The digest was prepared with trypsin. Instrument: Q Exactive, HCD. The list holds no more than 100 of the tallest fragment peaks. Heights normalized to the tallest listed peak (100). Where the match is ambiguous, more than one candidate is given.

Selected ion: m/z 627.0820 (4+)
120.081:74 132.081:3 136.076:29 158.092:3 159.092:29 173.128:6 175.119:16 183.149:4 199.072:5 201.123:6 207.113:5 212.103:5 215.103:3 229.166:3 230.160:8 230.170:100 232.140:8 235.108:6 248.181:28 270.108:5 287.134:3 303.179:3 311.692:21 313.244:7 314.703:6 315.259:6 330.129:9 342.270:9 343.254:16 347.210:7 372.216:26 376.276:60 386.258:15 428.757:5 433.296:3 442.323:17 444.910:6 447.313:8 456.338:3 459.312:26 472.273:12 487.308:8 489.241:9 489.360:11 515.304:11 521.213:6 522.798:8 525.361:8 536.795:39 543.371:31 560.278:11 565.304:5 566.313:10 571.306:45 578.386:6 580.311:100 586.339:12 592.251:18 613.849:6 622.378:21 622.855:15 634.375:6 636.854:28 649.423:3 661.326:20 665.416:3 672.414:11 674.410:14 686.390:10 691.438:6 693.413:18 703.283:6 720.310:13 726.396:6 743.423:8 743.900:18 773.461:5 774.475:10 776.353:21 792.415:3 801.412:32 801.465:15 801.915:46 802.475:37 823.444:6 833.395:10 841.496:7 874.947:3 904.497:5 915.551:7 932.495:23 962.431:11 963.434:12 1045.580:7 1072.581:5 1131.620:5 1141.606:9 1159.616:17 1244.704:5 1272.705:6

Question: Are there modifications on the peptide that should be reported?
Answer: Yes. On the peptide: a TMT 6/10/11-plex tag on the N-terminus, deamidation on N11, oxidation on M16 and a TMT 6/10/11-plex tag on K17.

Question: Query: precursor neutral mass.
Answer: A neutral mass of 2504.299 Da follows from (m/z − 1.00728) × 4.

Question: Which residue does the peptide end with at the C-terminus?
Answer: Lysine, i.e. K.

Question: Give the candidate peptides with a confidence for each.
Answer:
1. (tmt)-RLEDLSESIVN(deam)DFAYM(ox)K(tmt) - 0.95

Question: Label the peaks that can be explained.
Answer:
y1 +K(tmt) 376.276
b3^2+ +(tmt)-RLE 314.703
b4 +D 743.423
b4^2+ 372.216
b5^2+ +L 428.757
b6^2+ +S 472.273
b7 +E 1072.581
b7^2+ 536.795
b8 +S 1159.616
b8^2+ 580.311
b9 +I 1272.705
b9^2+ 636.854
b10^2+ +V 686.390
b11^2+ +N(deam) 743.900
b12^2+ +D 801.412
b13^2+ +F 874.947
y2-64 459.312
y3-64 622.378
y4-64 693.413
b4-17 726.396
b8-18 1141.606
b8-18^2+ 571.306
b12-18^2+ 792.415
a8 1131.620
a9 1244.704
VN(deam)D internal 330.129
imm F 120.081
imm Y 136.076
cleaved tag 230.170
b12^2+ 13C 801.915

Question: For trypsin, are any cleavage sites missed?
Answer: Missed sites: 1, after R1.

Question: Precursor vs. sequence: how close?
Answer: A theoretical m/z of 627.0791 puts the error at +4.6 ppm.

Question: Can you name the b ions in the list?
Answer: b3, b4, b5, b6, b7, b8, b9, b10, b11, b12 and b13.

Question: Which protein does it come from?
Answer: Transmembrane emp24 domain-containing protein 10 (TMED10, P49755), residues 153 to 169.